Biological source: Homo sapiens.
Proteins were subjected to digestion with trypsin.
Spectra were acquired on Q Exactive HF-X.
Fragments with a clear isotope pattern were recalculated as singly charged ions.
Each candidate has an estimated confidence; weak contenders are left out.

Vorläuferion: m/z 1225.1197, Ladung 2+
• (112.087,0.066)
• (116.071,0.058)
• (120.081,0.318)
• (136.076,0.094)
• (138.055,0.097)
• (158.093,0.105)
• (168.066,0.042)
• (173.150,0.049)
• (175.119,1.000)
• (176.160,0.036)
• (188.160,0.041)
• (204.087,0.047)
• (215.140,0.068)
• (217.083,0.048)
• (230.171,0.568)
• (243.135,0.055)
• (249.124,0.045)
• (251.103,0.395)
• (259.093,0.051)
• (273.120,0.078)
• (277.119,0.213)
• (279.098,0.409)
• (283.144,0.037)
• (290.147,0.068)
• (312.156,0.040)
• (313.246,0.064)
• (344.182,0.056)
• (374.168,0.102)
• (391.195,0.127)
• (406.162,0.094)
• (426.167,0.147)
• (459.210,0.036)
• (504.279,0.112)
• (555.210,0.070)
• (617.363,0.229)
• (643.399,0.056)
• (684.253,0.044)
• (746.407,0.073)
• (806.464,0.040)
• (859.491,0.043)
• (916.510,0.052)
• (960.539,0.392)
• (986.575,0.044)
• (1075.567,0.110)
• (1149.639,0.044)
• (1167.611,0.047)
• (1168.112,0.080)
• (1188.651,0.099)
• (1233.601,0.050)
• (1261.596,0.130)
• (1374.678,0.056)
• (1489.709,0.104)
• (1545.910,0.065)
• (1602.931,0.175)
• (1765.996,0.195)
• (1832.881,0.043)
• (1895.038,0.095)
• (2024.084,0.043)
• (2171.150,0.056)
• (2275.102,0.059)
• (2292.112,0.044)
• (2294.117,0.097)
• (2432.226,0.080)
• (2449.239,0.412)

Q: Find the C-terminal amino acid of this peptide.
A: R, that is, arginine.

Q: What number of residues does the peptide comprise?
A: Residue count: 18.

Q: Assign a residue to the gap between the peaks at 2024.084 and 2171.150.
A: The match is phenylalanine (F): gap 147.066, residue mass 147.068.

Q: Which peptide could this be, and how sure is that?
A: {"DYFEEYGK(+229.16)IDTIEIITDR": 0.99}

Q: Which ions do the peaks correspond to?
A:
* 112.087 = imm. R-NH3
* 120.081 = imm. F
* 136.076 = imm. Y
* 158.093 = y1-NH3
* 175.119 = y1
* 215.140 = int. TI
* 217.083 = int. DT
* 230.171 = cleaved tag
* 243.135 = int. IE
* 249.124 = int. FE-CO
* 251.103 = a2
* 259.093 = int. EE
* 273.120 = y2-NH3
* 277.119 = int. FE
* 279.098 = b2
* 290.147 = y2
* 344.182 = int. TIE
* 374.168 = y3-NH3
* 391.195 = y3
* 406.162 = int. FEE
* 426.167 = b3
* 459.210 = int. DTIE
* 504.279 = y4
* 555.210 = b4
* 617.363 = y5
* 643.399 = int. GK(+229.16)ID
* 684.253 = b5
* 746.407 = y6
* 859.491 = y7
* 960.539 = y8
* 1075.567 = y9
* 1167.611 = y17++
* 1168.112 = y17++ isotope
* 1188.651 = y10
* 1233.601 = a8
* 1261.596 = b8
* 1374.678 = b9
* 1489.709 = b10
* 1545.910 = y11
* 1602.931 = y12
* 1765.996 = y13
* 1832.881 = b13
* 1895.038 = y14
* 2024.084 = y15
* 2171.150 = y16
* 2449.239 = precursor

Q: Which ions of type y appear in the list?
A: y1, y2, y3, y4, y5, y6, y7, y8, y9, y10, y11, y12, y13, y14, y15, y16 and y17.

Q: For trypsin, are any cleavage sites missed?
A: The peptide has 1, after K8.